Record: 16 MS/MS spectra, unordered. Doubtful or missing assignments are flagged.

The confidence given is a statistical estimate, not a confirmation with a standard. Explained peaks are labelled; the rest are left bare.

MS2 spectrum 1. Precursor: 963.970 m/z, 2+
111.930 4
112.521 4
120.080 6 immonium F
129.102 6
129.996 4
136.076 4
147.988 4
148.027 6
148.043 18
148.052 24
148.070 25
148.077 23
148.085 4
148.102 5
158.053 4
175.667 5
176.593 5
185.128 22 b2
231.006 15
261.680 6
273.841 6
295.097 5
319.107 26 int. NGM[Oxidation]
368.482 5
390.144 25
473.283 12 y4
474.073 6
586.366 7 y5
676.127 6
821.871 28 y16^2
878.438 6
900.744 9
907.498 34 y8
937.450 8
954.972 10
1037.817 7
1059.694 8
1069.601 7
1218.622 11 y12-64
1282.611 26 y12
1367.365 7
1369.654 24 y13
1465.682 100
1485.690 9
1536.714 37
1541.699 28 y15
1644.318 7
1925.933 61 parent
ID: IAVTGDSGNGM[Oxidation]SSFINALR with an M+1 precursor, good, 90%

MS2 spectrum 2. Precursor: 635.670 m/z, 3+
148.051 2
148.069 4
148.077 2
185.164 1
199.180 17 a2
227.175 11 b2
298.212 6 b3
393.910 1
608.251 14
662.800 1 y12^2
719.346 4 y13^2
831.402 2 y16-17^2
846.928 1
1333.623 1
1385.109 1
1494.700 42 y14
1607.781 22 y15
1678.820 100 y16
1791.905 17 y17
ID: ILAIGLINEALDEGDAQK and a sodium ion in place of a proton (+21.982 Da), position not fixed by the fragments, tentative, 40%

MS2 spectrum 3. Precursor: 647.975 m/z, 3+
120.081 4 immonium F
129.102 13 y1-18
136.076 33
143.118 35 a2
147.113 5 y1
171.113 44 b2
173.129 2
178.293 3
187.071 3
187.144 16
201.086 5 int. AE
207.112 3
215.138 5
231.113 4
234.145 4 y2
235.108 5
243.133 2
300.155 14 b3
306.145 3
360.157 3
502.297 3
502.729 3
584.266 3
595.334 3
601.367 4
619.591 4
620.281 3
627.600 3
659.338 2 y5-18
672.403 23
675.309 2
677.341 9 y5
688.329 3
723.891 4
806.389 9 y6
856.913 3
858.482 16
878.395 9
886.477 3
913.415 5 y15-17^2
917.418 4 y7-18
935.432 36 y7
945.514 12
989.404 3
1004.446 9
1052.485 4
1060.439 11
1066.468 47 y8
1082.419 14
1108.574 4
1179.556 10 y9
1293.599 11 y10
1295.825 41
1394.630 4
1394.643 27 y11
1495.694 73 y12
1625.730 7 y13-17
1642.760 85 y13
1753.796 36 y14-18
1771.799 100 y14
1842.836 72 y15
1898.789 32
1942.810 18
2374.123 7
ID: VAEFTTNLMEEEE[Carbamidomethyl]KSK, speculative, 30%; or VAEFTTNLMEEE[Carbamidomethyl]EKSK, speculative, 25%; or VAEFTTNLMEEEEK[Carbamidomethyl]SK, speculative, 20%
Localization is not certain.

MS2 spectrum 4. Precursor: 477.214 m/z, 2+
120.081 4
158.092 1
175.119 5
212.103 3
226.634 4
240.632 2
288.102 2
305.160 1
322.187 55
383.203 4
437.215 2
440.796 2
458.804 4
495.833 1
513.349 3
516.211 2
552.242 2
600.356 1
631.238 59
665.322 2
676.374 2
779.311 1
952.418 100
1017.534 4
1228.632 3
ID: unidentified

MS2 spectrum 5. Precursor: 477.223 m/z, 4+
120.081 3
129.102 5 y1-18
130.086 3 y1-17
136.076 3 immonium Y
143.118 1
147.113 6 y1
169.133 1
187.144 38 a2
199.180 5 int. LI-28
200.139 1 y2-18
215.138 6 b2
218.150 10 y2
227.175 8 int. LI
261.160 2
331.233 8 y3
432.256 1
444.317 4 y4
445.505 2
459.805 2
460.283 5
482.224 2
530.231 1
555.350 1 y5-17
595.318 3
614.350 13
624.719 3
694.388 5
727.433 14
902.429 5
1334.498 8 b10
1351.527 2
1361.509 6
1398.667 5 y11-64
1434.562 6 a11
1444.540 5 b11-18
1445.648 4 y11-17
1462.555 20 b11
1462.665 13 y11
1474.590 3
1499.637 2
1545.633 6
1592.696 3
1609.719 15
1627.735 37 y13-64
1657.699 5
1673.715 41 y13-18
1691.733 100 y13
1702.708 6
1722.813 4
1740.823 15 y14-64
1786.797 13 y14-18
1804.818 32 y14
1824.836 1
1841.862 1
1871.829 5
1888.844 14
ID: TLNDM[Oxidation]RQEYEQLIAK with a calcium ion in place of two protons (+37.947 Da); the site is not settled, good, 90%

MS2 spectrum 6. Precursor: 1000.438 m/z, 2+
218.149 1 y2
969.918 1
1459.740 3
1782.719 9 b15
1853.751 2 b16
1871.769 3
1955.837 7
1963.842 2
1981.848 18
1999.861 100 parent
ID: TQLEELEDELQATEDAK and a calcium ion in place of two protons (+37.947 Da), position not fixed by the fragments, speculative, 30%

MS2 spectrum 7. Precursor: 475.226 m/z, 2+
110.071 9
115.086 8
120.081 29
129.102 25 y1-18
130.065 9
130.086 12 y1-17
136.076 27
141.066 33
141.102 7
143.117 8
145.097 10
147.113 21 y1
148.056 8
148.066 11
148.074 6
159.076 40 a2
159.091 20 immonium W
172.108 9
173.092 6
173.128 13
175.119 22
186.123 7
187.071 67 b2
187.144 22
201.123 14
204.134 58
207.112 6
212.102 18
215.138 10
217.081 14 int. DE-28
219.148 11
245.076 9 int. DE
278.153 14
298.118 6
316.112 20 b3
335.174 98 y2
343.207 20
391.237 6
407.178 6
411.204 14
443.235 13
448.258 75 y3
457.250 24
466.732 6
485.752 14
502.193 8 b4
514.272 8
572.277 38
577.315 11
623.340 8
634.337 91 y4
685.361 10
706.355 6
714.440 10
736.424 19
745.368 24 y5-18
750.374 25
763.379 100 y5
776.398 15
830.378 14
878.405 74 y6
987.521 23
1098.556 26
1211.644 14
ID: ADEWLM[Carbamidomethyl]K, fair, 75%

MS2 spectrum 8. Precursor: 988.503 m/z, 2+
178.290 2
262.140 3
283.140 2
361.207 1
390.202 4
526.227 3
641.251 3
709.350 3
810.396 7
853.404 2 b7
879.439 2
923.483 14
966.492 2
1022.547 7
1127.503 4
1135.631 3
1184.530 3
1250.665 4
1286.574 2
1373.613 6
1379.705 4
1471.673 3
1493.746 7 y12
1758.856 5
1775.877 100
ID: TSRHLEETIDNFEKQK with an M+1 precursor, speculative, 25%

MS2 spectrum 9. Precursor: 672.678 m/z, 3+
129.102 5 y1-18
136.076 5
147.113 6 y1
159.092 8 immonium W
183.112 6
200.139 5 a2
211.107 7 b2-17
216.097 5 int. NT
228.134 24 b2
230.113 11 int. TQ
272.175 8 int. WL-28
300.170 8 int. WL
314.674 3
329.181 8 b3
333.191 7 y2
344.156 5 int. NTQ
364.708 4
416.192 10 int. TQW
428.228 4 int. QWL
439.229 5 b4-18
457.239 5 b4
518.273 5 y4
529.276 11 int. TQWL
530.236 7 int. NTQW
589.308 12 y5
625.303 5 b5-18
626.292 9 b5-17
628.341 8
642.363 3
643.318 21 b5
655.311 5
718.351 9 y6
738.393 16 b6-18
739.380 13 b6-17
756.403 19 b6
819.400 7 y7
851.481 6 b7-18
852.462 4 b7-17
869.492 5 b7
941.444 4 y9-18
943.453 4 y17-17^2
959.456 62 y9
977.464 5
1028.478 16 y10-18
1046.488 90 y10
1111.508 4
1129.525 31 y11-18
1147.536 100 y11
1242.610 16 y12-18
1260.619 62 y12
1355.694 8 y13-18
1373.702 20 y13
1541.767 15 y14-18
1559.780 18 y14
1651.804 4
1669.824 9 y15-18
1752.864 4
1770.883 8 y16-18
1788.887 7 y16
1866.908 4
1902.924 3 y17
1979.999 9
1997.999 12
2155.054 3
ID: INTQWLLTSGT[Dehydrated]TEANAWK, fair, 75%; or INTQWLLTS[Dehydrated]GTTEANAWK, speculative, 10%
Localization is not certain.

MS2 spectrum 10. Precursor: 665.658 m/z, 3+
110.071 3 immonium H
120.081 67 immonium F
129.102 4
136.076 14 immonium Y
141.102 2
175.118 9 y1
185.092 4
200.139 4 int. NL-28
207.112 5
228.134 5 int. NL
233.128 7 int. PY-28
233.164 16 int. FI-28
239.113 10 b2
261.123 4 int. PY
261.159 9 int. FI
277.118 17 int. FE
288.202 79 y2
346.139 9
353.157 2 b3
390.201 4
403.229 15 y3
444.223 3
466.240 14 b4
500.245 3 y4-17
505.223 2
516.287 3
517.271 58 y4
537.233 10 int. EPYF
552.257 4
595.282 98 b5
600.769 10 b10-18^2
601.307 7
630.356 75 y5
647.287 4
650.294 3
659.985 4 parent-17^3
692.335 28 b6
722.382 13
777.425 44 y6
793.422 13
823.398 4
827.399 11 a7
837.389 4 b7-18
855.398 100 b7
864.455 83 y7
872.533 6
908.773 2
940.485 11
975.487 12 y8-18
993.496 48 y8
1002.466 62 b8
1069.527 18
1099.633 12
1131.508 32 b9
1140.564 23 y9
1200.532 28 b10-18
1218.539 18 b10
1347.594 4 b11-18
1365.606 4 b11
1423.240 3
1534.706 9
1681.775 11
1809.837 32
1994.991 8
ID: THNLEPYFESFINN[Deamidated]LR, firm, 99%

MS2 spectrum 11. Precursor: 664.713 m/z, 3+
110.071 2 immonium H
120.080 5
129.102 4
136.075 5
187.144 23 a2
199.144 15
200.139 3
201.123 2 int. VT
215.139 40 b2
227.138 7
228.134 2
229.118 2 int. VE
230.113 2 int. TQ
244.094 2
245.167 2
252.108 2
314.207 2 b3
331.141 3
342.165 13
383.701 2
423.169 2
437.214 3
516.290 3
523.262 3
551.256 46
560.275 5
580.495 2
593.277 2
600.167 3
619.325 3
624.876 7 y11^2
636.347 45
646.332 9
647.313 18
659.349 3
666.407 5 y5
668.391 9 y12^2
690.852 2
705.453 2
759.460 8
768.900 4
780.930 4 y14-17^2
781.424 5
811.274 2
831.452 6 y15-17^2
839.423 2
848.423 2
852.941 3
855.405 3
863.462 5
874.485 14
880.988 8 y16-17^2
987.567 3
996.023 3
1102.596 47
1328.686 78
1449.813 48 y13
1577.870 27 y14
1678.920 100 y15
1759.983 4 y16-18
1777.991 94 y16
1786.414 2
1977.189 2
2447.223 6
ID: TLVTQNSGVEALIH[Carbamidomethyl]AILR, speculative, 35%

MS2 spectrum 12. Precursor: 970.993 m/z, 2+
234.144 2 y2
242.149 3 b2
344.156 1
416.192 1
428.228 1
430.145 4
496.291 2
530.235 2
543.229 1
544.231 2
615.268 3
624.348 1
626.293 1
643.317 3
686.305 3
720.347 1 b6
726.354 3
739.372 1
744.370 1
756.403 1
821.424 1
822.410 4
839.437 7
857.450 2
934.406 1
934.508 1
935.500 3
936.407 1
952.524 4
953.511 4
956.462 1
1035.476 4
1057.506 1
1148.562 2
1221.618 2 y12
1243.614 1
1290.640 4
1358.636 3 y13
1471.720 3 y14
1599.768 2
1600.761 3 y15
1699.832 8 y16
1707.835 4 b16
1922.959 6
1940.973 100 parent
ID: LQVELDSVTGLLSQSDSK, carrying a sodium ion in place of a proton (+21.982 Da) at an undetermined site, tentative, 40%

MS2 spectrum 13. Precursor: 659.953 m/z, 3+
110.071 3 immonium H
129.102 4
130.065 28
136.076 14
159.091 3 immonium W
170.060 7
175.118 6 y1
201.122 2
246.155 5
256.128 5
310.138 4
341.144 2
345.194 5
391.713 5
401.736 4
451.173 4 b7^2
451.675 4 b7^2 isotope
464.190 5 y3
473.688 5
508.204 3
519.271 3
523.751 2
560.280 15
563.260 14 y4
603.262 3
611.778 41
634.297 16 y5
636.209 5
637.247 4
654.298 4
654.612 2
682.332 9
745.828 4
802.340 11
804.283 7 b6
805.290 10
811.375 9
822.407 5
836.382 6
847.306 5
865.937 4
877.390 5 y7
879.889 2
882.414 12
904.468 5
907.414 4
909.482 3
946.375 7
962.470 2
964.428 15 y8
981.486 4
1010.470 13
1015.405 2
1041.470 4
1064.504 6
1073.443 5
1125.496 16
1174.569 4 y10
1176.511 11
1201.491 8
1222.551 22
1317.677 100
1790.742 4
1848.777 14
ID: HKQEDIPISGWAVEC[Carbamidomethyl]R and an iron(III) ion in place of three protons (+52.911 Da), position not fixed by the fragments, tentative, 40%

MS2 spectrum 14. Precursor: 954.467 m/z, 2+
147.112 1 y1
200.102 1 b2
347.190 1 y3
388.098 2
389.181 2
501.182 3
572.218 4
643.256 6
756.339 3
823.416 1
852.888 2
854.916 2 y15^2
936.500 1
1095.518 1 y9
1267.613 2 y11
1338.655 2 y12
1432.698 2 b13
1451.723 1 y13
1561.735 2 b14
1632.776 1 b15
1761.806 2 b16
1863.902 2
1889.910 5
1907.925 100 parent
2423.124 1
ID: AQEQLATALQNLEEAEK with a sodium ion in place of a proton (+21.982 Da); the site is not settled, tentative, 40%

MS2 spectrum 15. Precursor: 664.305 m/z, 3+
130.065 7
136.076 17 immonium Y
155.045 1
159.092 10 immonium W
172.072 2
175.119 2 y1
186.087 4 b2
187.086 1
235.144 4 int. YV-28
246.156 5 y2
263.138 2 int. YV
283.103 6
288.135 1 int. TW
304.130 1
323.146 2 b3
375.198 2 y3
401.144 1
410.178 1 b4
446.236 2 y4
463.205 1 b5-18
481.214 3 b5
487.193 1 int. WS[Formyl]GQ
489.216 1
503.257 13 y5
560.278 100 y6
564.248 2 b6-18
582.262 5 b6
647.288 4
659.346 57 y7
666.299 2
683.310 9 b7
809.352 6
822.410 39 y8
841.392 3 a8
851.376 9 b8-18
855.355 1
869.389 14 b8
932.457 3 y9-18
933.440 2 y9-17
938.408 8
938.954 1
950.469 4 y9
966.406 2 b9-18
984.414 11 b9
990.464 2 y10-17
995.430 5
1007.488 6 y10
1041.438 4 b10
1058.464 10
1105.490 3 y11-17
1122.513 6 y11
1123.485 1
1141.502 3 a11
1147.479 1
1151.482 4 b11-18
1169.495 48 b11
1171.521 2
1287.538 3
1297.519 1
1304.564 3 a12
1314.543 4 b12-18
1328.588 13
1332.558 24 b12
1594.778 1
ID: NAHSATTWS[Formyl]GQYVGGAEAR, good, 90%

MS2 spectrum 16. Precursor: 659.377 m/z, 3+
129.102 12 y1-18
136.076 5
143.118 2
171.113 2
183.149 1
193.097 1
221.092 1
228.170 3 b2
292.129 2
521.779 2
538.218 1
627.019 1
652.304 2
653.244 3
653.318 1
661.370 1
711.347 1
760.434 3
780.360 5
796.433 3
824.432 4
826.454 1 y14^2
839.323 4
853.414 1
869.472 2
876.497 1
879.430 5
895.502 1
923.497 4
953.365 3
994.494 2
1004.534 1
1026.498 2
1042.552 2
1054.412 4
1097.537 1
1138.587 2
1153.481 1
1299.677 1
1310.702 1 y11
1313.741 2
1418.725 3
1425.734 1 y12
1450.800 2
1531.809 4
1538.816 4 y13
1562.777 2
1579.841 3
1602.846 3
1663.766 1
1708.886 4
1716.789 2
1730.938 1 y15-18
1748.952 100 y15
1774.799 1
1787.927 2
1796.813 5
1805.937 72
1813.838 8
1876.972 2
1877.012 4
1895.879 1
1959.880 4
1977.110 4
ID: VKPLLN[Deamidated]SIRHEDELLAK, good, 85%

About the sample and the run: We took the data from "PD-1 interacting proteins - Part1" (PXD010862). The biological material was derived from Mus musculus. The study identifies proteins interacting with the coinhibitory receptor PD-1 in primary mouse CD4+ effector T cells by affinity purification of endogenously Twin-Strep-tagged PD-1 followed by mass spectrometry. Cells from PD-1-OST knock-in mice and from wild-type control mice were left unstimulated or treated with pervanadate for 2, 5 or 15 min, in three independent biological replicates. Proteins were digested with trypsin. Spectrometer: Orbitrap Fusion Lumos. Multiply charged fragments may be listed at their singly charged m/z, since the data were charge-deconvoluted.